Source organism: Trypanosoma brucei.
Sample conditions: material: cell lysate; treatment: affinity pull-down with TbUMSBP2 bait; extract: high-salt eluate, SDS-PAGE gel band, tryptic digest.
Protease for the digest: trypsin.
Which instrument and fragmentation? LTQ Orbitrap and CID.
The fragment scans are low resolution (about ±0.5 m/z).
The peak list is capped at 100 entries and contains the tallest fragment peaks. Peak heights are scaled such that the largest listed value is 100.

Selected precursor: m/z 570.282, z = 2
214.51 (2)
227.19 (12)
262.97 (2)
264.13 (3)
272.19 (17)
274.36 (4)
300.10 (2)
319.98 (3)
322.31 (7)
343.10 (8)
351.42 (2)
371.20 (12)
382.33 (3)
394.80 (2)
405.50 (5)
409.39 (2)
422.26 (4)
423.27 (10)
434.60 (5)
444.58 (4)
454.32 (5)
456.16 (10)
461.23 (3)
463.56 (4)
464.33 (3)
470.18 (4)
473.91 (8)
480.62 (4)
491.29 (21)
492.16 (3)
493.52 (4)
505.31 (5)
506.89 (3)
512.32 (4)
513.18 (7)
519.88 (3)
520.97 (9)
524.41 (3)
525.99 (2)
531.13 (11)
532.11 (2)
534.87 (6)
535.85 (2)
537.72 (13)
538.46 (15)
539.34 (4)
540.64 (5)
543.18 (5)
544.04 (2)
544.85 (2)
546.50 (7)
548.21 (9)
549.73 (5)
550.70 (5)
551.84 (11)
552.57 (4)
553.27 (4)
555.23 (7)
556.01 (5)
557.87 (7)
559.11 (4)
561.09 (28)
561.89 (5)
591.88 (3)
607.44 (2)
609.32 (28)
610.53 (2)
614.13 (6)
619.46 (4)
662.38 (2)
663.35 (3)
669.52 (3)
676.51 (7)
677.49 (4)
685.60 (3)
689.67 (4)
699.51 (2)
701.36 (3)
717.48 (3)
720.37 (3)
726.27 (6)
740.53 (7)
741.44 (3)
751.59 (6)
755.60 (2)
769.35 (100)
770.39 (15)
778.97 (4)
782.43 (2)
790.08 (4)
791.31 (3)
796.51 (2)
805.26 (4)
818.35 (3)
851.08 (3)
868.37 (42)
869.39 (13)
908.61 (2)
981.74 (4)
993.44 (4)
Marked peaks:
mz,ion
769.35,y6+
868.37,y7+
609.32,y5+
561.09,parent-H2O++
491.29,y8++
272.19,b3+
770.39,y6+ M+1
538.46,y4+
869.39,y7+ M+1
371.20,b4+
531.13,b5+
423.27,y3+
539.34,y4+ M+1
818.35,b8+
532.11,b5+ M+1
Best match: TGLVC[Carbamidomethyl]ADTFR - 0.99
Elemental formula: C48H78N14O16S; Bonds covered: 7 of 9; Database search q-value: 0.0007; Protein match: Signal recognition particle 54 kDa protein (Tb11.02.3070, Q385M8); Protein positions: 132-141; Species: Trypanosoma brucei; Stretches of unproven order: T1-G2, F9-R10